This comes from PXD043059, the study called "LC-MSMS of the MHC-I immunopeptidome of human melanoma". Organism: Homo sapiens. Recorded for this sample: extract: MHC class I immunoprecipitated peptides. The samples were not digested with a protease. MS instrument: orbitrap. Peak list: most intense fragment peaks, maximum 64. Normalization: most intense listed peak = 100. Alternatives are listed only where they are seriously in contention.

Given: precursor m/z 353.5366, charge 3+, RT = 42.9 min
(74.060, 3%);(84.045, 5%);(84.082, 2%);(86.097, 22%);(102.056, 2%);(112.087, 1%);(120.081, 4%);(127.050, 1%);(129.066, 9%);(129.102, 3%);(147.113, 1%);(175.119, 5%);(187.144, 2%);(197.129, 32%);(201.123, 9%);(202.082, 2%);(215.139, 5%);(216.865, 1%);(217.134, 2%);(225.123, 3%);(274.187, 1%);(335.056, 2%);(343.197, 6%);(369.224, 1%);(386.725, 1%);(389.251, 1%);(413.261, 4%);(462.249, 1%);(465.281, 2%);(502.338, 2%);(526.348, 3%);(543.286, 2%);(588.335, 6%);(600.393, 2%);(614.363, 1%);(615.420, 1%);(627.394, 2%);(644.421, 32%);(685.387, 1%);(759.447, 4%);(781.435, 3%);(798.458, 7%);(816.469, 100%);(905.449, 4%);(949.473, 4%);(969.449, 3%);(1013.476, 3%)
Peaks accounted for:
* 175.119 = y1 +R
* 274.187 = y2 +V
* 644.421 = y5 +TIR
* 759.447 = y6 +D
* 816.469 = y7 +G
* 465.281 = y8 2+ +I
* 413.261 = y3-NH3
* 526.348 = y4-NH3
* 627.394 = y5-NH3
* 798.458 = y7-H2O
* 225.123 = b2-H2O
* 102.056 = a1
* 215.139 = a2
* 74.060 = imm(T)
* 84.045 = imm(E-H2O)
* 86.097 = imm(L/I)
* 112.087 = imm(R-NH3)
Proposed sequence: EIGDTIRVR, probability 99%
Modifications: none; Error: -0.0 ppm; Intensity explained: 64%; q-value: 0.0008; Source protein: CST complex subunit STN1 (STN1, Q9H668); Taxon: Homo sapiens; Measured neutral mass: 1057.588 Da; Order taken from the database: T5-R7